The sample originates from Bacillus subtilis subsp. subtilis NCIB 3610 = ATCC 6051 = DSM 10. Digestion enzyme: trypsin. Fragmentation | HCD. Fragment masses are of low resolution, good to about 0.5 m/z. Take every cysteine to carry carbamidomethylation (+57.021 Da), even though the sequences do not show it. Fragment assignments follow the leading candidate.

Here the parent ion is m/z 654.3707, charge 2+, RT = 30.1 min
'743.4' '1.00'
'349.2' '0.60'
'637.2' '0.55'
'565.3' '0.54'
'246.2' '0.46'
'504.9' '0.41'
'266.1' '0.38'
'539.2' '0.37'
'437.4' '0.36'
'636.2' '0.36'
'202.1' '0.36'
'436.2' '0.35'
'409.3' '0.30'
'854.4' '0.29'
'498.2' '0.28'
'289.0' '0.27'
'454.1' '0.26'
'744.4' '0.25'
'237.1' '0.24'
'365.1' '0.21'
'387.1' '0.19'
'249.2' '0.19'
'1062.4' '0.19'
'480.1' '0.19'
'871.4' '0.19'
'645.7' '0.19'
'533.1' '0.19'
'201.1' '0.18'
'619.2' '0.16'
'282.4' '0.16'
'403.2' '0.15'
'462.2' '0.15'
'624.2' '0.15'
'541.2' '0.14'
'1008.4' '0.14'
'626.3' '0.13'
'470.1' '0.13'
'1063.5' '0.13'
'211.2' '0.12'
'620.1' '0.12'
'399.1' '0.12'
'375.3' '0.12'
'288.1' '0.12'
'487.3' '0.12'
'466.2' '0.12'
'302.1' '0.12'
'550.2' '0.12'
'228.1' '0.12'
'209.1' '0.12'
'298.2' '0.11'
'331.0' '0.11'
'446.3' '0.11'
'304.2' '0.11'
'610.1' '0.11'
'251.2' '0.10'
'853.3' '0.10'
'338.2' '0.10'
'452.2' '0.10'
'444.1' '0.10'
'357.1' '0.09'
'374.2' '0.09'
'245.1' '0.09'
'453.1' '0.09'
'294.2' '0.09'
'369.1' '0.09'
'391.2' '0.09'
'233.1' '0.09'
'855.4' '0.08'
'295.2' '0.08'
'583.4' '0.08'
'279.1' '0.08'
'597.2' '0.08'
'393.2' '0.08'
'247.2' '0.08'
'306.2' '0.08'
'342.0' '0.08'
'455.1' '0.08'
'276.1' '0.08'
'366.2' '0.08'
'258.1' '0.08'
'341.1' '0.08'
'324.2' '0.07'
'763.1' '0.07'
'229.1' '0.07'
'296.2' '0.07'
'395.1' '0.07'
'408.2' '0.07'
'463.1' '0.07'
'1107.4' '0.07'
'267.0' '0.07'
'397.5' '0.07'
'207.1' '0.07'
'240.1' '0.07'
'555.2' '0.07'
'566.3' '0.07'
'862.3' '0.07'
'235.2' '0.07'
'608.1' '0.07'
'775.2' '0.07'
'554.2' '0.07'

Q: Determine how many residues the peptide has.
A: Number of residues: 12.

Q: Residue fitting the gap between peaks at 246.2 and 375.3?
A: The peaks are 129.1 apart, matching glutamate (E) with residue mass 129.0.

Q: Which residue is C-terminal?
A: Lysine, i.e. K.

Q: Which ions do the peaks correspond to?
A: {"246.2": "y2", "375.3": "y3", "446.3": "y4", "533.1": "y5", "743.4": "y7", "871.4": "y8", "436.2": "y8²⁺", "1008.4": "y9", "504.9": "y9²⁺", "1107.4": "y10", "554.2": "y10²⁺", "201.1": "b2", "437.4": "b4", "565.3": "b5", "357.1": "y3-H2O", "409.3": "a4", "566.3": "b5 iso1", "744.4": "y7 iso1"}

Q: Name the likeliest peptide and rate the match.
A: {"VTVHQPISAEVK": "almost certain"}

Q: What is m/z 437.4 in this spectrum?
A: That's b4 at m/z 437.4, in other words the first 4 residues (VTVH), charge 1+.

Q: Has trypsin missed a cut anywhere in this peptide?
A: Missed cleavages: none.